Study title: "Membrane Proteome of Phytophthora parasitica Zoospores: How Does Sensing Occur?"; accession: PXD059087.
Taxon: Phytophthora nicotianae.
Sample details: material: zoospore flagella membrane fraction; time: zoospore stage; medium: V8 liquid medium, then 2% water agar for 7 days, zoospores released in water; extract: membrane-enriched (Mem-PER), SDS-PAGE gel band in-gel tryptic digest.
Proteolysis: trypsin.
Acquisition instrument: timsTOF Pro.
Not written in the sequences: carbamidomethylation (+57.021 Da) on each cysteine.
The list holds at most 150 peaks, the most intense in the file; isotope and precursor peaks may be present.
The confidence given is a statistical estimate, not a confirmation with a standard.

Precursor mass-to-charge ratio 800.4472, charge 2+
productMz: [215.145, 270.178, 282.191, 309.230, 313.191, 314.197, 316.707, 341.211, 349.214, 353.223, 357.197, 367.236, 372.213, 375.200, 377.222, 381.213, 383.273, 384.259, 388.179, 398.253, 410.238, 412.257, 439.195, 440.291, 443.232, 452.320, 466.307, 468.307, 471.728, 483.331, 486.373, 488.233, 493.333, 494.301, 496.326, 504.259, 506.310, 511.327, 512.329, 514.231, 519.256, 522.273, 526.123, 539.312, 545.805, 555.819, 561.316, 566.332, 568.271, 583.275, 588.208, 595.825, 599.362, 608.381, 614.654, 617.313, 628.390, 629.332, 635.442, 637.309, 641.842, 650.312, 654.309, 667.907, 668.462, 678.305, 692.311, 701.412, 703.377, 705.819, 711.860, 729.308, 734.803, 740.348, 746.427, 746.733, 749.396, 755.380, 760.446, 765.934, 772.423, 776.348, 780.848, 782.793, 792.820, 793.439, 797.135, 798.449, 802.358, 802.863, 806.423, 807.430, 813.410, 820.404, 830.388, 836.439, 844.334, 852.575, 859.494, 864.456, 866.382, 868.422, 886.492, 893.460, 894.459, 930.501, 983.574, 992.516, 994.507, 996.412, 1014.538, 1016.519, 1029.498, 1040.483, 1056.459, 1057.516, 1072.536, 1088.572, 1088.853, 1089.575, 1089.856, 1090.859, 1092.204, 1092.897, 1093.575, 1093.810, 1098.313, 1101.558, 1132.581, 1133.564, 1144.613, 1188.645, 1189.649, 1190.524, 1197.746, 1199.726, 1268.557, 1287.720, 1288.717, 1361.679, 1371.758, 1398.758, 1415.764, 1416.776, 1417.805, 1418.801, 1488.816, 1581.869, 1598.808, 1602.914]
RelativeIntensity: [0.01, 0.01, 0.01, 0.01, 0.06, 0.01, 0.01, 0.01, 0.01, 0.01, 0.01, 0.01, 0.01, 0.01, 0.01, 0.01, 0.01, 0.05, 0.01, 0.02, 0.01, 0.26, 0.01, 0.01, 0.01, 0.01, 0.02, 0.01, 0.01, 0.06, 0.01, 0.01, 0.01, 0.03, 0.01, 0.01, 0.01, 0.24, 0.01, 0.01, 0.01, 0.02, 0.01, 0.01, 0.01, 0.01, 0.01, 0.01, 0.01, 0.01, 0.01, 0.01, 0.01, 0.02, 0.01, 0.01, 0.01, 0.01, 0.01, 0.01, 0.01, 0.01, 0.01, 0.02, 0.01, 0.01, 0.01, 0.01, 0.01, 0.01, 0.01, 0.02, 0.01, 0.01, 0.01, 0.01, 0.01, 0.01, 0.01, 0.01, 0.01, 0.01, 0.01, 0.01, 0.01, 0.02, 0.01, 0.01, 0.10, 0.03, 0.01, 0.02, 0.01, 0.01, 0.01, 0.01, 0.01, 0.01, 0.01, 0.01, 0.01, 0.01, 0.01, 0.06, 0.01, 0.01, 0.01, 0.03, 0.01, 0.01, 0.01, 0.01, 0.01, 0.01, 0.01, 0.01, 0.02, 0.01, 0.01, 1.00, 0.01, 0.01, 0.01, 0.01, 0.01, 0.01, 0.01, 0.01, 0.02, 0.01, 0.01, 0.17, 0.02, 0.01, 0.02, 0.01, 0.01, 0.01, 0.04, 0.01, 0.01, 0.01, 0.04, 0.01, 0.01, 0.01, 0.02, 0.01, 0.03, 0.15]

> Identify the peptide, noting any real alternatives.
ALQVVPVSGNLFAER [near certain, 99%]

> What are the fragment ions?
b3 (313.19), b3 13C (314.20), y3-H2O (357.20), y3 (375.20), b4 (412.26), int. LQVV (440.29), a5 (483.33), b5-NH3 (494.30), y4-H2O (504.26), b5 (511.33), b5 13C (512.33), y4 (522.27), b6 (608.38), y6 (749.40), y7 (806.42), y8 (893.46), y8 13C (894.46), y9 (992.52), y10-NH3 (1072.54), y10 (1089.58), y11 (1188.65), y11 13C (1189.65), y12 (1287.72), y13-NH3 (1398.76), y13 (1415.76), y13 13C (1416.78)